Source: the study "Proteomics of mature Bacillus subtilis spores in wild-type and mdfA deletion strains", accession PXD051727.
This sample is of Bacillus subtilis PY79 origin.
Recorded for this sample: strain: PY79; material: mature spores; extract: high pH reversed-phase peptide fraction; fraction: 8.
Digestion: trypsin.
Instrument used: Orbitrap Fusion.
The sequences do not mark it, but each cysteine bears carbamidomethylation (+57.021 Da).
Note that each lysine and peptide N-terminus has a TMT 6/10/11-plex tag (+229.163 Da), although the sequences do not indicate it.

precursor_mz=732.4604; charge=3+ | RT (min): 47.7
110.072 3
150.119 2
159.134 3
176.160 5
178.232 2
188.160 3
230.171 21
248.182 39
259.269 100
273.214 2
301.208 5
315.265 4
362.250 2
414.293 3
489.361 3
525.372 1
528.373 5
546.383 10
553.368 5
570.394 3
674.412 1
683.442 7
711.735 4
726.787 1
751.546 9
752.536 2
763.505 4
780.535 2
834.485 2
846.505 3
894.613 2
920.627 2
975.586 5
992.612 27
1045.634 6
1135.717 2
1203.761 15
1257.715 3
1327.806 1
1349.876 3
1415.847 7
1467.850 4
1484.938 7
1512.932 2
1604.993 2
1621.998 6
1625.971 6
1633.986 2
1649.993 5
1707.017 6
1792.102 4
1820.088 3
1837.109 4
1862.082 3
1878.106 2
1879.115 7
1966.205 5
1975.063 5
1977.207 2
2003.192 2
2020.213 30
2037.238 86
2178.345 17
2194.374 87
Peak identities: 992.612 -> b(7); 230.171 -> tag ion; 1203.761 -> y(6); 546.383 -> y(3); 1484.938 -> a(9); 683.442 -> y(4); 1415.847 -> y(8); 1621.998 -> a(10); 1625.971 -> y(10); 1707.017 -> b(11); 975.586 -> b(7)-17; 1649.993 -> b(10); 553.368 -> b(3)-17; 528.373 -> y(3)-18; 301.208 -> b(1); 763.505 -> b(5)-17; 1792.102 -> a(12); 1820.088 -> b(12); 846.505 -> y(5); 110.072 -> immonium H; 570.394 -> b(3); 414.293 -> b(2); 1349.876 -> b(8); 489.361 -> y(2); 1512.932 -> b(9); 752.536 -> a(5); 273.214 -> a(1); 780.535 -> b(5); 726.787 -> prec-17^3
Match: ALRPLPDKYHGLK
Assignment confidence: very strong, 99%
Modifications: only the fixed ones | Monoisotopic mass: 2194.3559 Da | Error: +1.6 ppm | Share of listed intensity explained: 28% | Backbone bonds with an ion: 10 of 12 | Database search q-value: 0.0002 | Neutral mass: 2194.359 Da | Order taken from the database: P4-L5, P6-D7